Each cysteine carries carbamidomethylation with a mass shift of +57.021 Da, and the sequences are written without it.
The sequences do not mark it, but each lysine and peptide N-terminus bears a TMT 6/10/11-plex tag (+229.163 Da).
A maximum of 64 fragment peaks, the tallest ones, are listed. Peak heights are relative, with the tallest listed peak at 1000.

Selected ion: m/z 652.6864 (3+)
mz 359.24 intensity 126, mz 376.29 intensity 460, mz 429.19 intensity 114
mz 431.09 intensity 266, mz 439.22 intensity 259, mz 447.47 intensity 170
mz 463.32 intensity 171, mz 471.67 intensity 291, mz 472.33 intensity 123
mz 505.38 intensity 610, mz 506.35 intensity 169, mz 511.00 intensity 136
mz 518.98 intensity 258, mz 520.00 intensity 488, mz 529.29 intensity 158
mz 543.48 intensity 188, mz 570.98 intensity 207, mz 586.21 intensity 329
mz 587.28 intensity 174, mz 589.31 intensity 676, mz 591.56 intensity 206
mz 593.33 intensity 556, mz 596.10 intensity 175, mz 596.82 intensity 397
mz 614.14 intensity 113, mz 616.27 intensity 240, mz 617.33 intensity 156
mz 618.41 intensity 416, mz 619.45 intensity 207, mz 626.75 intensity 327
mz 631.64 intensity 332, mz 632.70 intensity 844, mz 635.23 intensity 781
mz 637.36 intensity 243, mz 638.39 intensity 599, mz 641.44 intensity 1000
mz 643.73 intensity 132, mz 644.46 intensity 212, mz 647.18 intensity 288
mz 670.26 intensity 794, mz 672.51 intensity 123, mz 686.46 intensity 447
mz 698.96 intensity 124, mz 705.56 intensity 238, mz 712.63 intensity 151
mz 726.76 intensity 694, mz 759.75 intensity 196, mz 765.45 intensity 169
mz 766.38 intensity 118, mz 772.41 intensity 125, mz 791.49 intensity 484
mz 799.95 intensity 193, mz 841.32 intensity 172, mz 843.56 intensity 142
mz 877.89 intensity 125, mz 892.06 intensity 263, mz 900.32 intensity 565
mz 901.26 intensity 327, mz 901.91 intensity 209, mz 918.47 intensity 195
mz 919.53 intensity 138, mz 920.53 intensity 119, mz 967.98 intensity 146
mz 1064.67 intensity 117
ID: HWFSIYQM(+15.99)LEK
Reliability: highly likely
Theoretical neutral mass: 1955.0381 Da
Bonds covered: 6 of 10
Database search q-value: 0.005
Source protein: Midasin (MDN1, Q9NU22)
Residues: 3837-3847
Order taken from the database: H1-I5
Marked peaks: [(359.24, "y1-17"), (376.29, "y1"), (447.47, "y5(2+)"), (505.38, "y2"), (506.35, "y2 13C"), (618.41, "y3"), (619.45, "y3 13C"), (670.26, "b8(2+)"), (726.76, "b9(2+)"), (765.45, "y4"), (900.32, "b5"), (901.26, "b5 13C")]

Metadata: The sample originates from Homo sapiens. The sample: run type: fraction series; strain: Jurkat; material: cells; health: T-cell acute lymphoblastic leukemia cell line; time: 4 hours; tmt channels: vehicle (DMSO) x3, ALV1 1 µM, ALV2 1 µM; fraction: 14. The sample was digested using trypsin. Spectra from Orbitrap Fusion Lumos, fragmentation method CID. MS2 resolution: low (0.5 m/z tolerance).